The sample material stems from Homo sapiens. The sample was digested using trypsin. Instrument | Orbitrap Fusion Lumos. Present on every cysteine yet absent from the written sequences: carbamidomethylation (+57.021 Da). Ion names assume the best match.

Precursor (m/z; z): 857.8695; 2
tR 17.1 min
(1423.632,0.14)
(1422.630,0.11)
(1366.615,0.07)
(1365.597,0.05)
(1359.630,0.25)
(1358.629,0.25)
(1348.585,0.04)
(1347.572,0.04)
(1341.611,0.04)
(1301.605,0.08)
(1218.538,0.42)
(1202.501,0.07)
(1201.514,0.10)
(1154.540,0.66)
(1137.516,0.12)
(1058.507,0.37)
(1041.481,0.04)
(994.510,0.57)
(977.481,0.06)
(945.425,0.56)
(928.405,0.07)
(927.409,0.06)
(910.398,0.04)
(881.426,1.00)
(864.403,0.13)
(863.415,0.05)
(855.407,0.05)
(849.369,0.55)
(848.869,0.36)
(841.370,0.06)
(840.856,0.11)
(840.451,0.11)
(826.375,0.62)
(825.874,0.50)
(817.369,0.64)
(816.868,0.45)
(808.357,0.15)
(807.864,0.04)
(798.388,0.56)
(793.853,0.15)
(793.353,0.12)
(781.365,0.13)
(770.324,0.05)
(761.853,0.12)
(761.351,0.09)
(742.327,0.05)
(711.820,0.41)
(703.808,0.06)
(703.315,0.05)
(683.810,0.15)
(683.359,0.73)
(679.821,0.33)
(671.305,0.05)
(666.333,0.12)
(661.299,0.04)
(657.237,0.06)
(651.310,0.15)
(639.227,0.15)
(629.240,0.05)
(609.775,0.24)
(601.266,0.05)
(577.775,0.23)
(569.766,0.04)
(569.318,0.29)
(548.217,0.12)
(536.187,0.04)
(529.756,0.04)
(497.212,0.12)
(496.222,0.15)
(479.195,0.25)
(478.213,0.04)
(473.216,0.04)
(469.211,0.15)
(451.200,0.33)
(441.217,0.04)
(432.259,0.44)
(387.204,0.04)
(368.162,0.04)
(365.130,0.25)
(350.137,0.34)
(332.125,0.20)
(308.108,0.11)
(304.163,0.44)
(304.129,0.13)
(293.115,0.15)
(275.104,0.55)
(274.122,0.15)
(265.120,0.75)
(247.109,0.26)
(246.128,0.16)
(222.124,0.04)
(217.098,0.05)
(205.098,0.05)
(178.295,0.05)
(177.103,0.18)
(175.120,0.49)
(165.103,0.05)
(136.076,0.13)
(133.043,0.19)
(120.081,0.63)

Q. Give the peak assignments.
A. immonium F = 120.081 | immonium C(cam) = 133.043 | immonium Y = 136.076 | y(1) = 175.120 | int. GF-CO = 177.103 | int. GF = 205.098 | int. CI-CO = 246.128 | a(2) = 265.120 | int. CI = 274.122 | b(2)-H2O = 275.104 | b(2) = 293.115 | y(2) = 304.163 | int. FC = 308.108 | b(3)-H2O = 332.125 | b(3) = 350.137 | int. GFC = 365.130 | int. YGF = 368.162 | y(3) = 432.259 | y(7)-CH4SO++ = 441.217 | y(7)++ = 473.216 | int. GFCI = 478.213 | b(4)-H2O = 479.195 | y(8)++ = 529.756 | int. CIM(+15.99)D = 536.187 | y(4) = 569.318 | y(9)-CH4SO++ = 577.775 | y(9)-NH3++ = 601.266 | y(9)++ = 609.775 | a(5) = 629.240 | b(5)-H2O = 639.227 | b(5) = 657.237 | y(5)-NH3 = 666.333 | y(11)-CH4SO++ = 679.821 | y(5) = 683.359 | y(11)++ = 711.820 | a(6) = 742.327 | y(12)-CH4SO++ = 761.351 | y(12)-CH4SO++ 13C = 761.853 | b(6) = 770.324 | y(6)-NH3 = 781.365 | y(12)++ = 793.353 | y(12)++ 13C = 793.853 | y(6) = 798.388 | prec-CH4SO++ = 825.874 | prec-CH4SO++ 13C = 826.375 | prec-H2O++ = 848.869 | prec-H2O++ 13C = 849.369 | y(7)-CH4SO = 881.426 | y(7)-H2O = 927.409 | y(7)-NH3 = 928.405 | y(7) = 945.425 | y(8)-CH4SO = 994.510 | y(8)-NH3 = 1041.481 | y(8) = 1058.507 | y(9)-CH4SO = 1154.540 | y(9)-NH3 = 1201.514 | y(9) = 1218.538 | y(10)-CH4SO = 1301.605 | y(10)-NH3 = 1348.585 | y(11)-CH4SO = 1358.629 | y(11)-CH4SO 13C = 1359.630 | y(11) = 1422.630 | y(11) 13C = 1423.632

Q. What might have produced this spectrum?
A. EYGFCIM(+15.99)DNHKER - 99%

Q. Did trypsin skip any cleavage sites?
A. 1 (after K11).

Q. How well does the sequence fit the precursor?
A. Compared with the calculated m/z (857.8692), the error amounts to +0.3 ppm.